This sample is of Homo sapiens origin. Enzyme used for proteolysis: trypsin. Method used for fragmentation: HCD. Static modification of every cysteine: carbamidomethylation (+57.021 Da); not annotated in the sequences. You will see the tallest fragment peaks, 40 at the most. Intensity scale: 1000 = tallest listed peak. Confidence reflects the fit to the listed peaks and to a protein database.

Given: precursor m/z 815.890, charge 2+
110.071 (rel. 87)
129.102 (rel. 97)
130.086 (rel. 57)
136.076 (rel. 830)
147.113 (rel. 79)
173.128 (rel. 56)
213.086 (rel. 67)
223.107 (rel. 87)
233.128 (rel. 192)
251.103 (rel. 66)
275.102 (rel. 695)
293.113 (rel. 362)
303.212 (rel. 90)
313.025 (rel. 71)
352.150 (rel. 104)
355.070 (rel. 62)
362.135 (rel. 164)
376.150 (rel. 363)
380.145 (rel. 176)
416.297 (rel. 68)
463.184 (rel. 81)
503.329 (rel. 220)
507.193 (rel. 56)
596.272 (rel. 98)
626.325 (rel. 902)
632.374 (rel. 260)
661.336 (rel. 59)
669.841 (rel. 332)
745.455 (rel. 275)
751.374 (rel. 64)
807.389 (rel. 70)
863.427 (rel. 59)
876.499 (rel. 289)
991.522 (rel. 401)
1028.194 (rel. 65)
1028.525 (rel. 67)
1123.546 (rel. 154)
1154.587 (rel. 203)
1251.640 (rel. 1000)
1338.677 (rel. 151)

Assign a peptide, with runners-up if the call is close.
(ac)-SYSPYDMLESIRK, secure

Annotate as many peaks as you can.
1251.640 = y10 | 626.325 = y10++ | 136.076 = immonium Y | 275.102 = b2-H2O | 991.522 = y8 | 376.150 = internal-PYD | 293.113 = b2 | 669.841 = y11++ | 876.499 = y7 | 745.455 = y6 | 632.374 = y5 | 503.329 = y4 | 1154.587 = y9 | 380.145 = b3 | 362.135 = b3-H2O | 1338.677 = y11 | 352.150 = a3 | 129.102 = y1-H2O | 303.212 = y2 | 223.107 = internal-YS-CO | 463.184 = internal-SPYD | 147.113 = y1 | 807.389 = p-NH3++ | 416.297 = y3 | 251.103 = internal-YS | 751.374 = y12++ | 661.336 = y11-NH3++ | 130.086 = y1-NH3 | 507.193 = internal-PYDM

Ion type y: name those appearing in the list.
y1, y2, y3, y4, y5, y6, y7, y8, y9, y10, y11 and y12.

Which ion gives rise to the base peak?
Identity of m/z 1251.640: y10 - the last 10 residues (PYDMLESIRK), charge 1+.

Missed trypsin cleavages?
1 found, after R12.